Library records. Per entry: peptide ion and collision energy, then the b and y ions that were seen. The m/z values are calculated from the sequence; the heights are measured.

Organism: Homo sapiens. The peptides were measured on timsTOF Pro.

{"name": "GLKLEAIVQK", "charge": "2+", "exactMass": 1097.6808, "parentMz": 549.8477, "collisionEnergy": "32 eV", "mz": [275.171, 374.240, 412.292, 487.324, 541.334, 558.361, 612.372, 687.404, 725.456, 800.488, 824.524, 928.583, 952.583], "int": [42, 45, 47, 66, 78, 51, 61, 54, 68, 100, 9, 29, 18], "assignment": ["y2", "y3", "b4", "y4", "b5", "y5", "b6", "y6", "b7", "y7", "b8", "y8", "b9"]}

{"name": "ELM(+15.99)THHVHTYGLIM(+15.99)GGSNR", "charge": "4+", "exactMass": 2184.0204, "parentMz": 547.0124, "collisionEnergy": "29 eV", "mz": [243.134, 289.162, 319.140, 376.194, 390.169, 433.215, 490.237, 501.235, 551.759, 628.276, 633.290, 637.272, 661.801, 718.343, 750.356, 765.335, 774.885, 864.403, 905.424, 1001.462], "int": [12, 23, 14, 8, 11, 27, 100, 19, 18, 15, 22, 22, 57, 30, 19, 9, 23, 17, 18, 13], "assignment": ["b2", "y2", "y6++", "y3", "b3", "y4", "y5", "b8++", "b9++", "b5", "b10++", "y6", "b11++", "b12++", "y7", "b6", "b13++", "b7", "b16++", "b8"]}

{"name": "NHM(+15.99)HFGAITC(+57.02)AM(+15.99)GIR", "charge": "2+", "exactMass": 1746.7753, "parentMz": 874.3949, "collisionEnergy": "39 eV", "mz": [345.224, 399.145, 536.203, 683.272, 723.328, 811.330, 924.414, 937.459, 1008.497, 1065.518, 1212.586, 1256.530, 1349.645], "int": [100, 60, 81, 96, 70, 56, 62, 39, 51, 17, 34, 86, 31], "assignment": ["y3", "b3", "b4", "b5", "y6", "b7", "b8", "y8", "y9", "y10", "y11", "b11", "y12"]}

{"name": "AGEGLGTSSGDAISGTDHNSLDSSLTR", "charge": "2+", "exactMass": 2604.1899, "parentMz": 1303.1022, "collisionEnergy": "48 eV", "mz": [428.214, 563.315, 678.342, 932.396, 992.501, 1003.433, 1129.560], "int": [72, 100, 65, 55, 46, 55, 69], "assignment": ["b5", "y5", "y6", "b11", "y9", "b12", "y10"]}

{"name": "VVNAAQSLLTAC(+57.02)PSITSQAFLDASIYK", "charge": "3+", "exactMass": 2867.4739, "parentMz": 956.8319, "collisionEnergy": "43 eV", "mz": [310.176, 313.187, 384.224, 405.224, 423.260, 455.261, 510.292, 581.329, 583.320, 670.352, 696.356, 728.888, 783.436, 809.440, 820.930, 896.520, 900.945, 936.464, 956.509, 997.568, 1027.546, 1043.530, 1068.605, 1155.604, 1228.635, 1242.636, 1343.684, 1640.853], "int": [76, 51, 26, 20, 76, 59, 21, 41, 88, 26, 62, 38, 63, 66, 47, 100, 55, 25, 29, 34, 48, 46, 48, 24, 8, 35, 21, 23], "assignment": ["y2", "b3", "b4", "y7++", "y3", "b5", "y4", "y5", "b6", "b7", "y6", "y13++", "b8", "y7", "y15++", "b9", "y16++", "y17++", "y8", "b10", "y9", "y19++", "b11", "y10", "b12", "y11", "y12", "y15"]}

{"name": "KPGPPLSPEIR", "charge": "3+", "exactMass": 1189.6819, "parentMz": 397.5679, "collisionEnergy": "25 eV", "mz": [226.155, 283.176, 288.203, 301.169, 380.229, 417.246, 452.250, 477.282, 514.298, 590.366, 601.330, 677.398, 714.414, 811.467], "int": [12, 28, 100, 31, 49, 55, 13, 29, 99, 37, 74, 13, 23, 23], "assignment": ["b2", "b3", "y2", "y5++", "b4", "y3", "b9++", "b5", "y4", "b6", "y5", "b7", "y6", "y7"]}

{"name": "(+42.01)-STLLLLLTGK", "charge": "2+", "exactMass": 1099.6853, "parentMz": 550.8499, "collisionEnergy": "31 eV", "mz": [204.134, 305.182, 344.182, 418.266, 531.350, 570.350, 644.434, 683.434, 757.518, 870.602, 971.650], "int": [76, 50, 69, 100, 46, 35, 91, 10, 56, 15, 79], "assignment": ["y2", "y3", "b3", "y4", "y5", "b5", "y6", "b6", "y7", "y8", "y9"]}

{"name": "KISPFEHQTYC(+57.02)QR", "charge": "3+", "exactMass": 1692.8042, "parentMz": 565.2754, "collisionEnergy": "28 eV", "mz": [329.218, 463.208, 496.722, 626.271, 634.777, 683.304, 702.382, 726.820, 727.319, 783.362, 839.441, 855.378, 992.437, 1121.479], "int": [22, 30, 68, 77, 85, 64, 21, 81, 100, 37, 24, 33, 57, 7], "assignment": ["b3", "y3", "y7++", "y4", "y9++", "y10++", "b6", "y11++", "y5", "y12++", "b7", "y6", "y7", "y8"]}

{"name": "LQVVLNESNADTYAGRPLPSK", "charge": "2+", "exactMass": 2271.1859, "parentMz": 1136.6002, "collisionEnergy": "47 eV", "mz": [440.287, 541.334, 553.371, 667.414, 754.457, 796.456, 825.494, 997.531, 1089.605, 1183.595, 1204.632, 1605.787], "int": [56, 72, 100, 63, 48, 24, 46, 46, 39, 44, 33, 45], "assignment": ["b4", "y5", "b5", "b6", "y7", "b7", "y8", "b9", "y10", "b11", "y11", "y15"]}

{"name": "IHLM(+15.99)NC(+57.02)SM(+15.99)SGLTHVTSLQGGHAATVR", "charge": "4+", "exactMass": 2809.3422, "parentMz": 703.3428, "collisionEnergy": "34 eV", "mz": [251.150, 313.160, 327.688, 356.198, 364.234, 375.235, 384.709, 446.272, 448.738, 505.281, 511.270, 517.309, 548.797, 553.725, 599.320, 625.313, 648.855, 654.368, 689.302, 711.390, 717.384, 757.831, 767.908, 768.411, 785.343, 807.365, 852.961, 872.375, 896.470, 896.477, 901.405, 957.947, 969.994, 1009.554, 1013.510, 1093.526, 1096.586, 1150.547, 1163.464, 1197.633, 1276.548, 1377.596], "int": [58, 76, 44, 62, 96, 13, 78, 39, 75, 50, 32, 33, 51, 27, 100, 52, 79, 29, 28, 40, 53, 33, 18, 38, 40, 43, 17, 20, 32, 38, 37, 33, 41, 20, 22, 58, 13, 26, 18, 6, 13, 35], "assignment": ["b2", "b5++", "y6++", "y7++", "b3", "y3", "y8++", "y4", "y9++", "y10++", "b4", "y5", "y11++", "b9++", "y12++", "b5", "y13++", "y6", "b12++", "y7", "y14++", "b13++", "y15++", "y8", "b6", "b14++", "y17++", "b7", "y9", "y18++", "b16++", "b17++", "y19++", "y10", "y20++", "y21++", "y11", "y22++", "b10", "y12", "b11", "b12"]}

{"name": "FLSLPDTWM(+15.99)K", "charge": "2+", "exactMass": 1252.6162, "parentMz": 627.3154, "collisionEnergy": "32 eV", "mz": [261.160, 294.148, 348.192, 461.276, 480.228, 581.275, 696.302, 793.355, 906.439, 993.471, 1106.555], "int": [52, 42, 40, 27, 23, 32, 35, 100, 15, 26, 20], "assignment": ["b2", "y2", "b3", "b4", "y3", "y4", "y5", "y6", "y7", "y8", "y9"]}

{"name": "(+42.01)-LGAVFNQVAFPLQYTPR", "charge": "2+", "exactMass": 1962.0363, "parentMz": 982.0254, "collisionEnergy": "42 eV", "mz": [272.172, 284.160, 373.219, 383.229, 530.297, 536.283, 644.340, 664.341, 772.399, 871.467, 874.478, 942.504, 1021.547, 1089.573, 1092.584, 1191.652], "int": [76, 30, 43, 65, 67, 57, 40, 49, 71, 66, 57, 27, 58, 49, 100, 30], "assignment": ["y2", "b3", "y3", "b4", "b5", "y4", "b6", "y5", "b7", "b8", "y7", "b9", "y8", "b10", "y9", "y10"]}

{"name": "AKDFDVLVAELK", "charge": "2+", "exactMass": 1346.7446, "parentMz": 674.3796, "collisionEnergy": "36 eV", "mz": [260.197, 315.166, 389.239, 460.277, 462.235, 559.345, 577.262, 672.429, 676.330, 771.497, 789.414, 886.524, 888.483, 959.520, 1033.593, 1088.562, 1148.620], "int": [57, 45, 18, 69, 42, 50, 27, 100, 35, 77, 54, 70, 40, 10, 83, 36, 93], "assignment": ["y2", "b3", "y3", "y4", "b4", "y5", "b5", "y6", "b6", "y7", "b7", "y8", "b8", "b9", "y9", "b10", "y10"]}